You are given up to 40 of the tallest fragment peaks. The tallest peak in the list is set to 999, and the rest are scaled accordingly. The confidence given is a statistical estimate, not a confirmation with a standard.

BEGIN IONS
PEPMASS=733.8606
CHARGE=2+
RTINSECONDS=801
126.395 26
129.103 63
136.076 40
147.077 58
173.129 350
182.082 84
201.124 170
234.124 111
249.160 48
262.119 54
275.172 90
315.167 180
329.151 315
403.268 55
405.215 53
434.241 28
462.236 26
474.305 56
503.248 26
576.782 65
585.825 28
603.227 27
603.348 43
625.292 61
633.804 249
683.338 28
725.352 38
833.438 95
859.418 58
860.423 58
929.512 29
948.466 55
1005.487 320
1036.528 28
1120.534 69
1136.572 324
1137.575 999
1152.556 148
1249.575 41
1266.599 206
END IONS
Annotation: y1 at 147.08; y2 at 275.17; y3 at 403.27; y4 at 474.31; y5 at 603.35; y7 at 833.44; y8 at 948.47; y9 at 1005.49; y9^2 at 503.25; y10 at 1152.56; y10^2 at 576.78; y11 at 1266.60; y11^2 at 633.80; y12^2 at 683.34; b2 at 201.12; b3 at 315.17; b4 at 462.24; y11-17 at 1249.58; y11-17^2 at 625.29; a2 at 173.13; a4 at 434.24; prec-17^2 at 725.35; int. NF-28 at 234.12; int. NF at 262.12
Candidate: TVNFGDTEEAKKQ 99%
Mods: none
Formula: C62H99N17O24
Taxon: Homo sapiens
Neutral mass: 1465.707 Da
Peptide ends: one end was not made by the enzyme
Order not shown by the fragments: T7-E8

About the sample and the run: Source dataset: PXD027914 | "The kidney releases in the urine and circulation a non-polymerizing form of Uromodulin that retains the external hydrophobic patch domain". The origin of the sample is Homo sapiens. Experimental condition: method: Orbitrap Fusion Lumos, chymotrypsin digest, EThcD. Digest: chymotrypsin. Fragmented by HCD.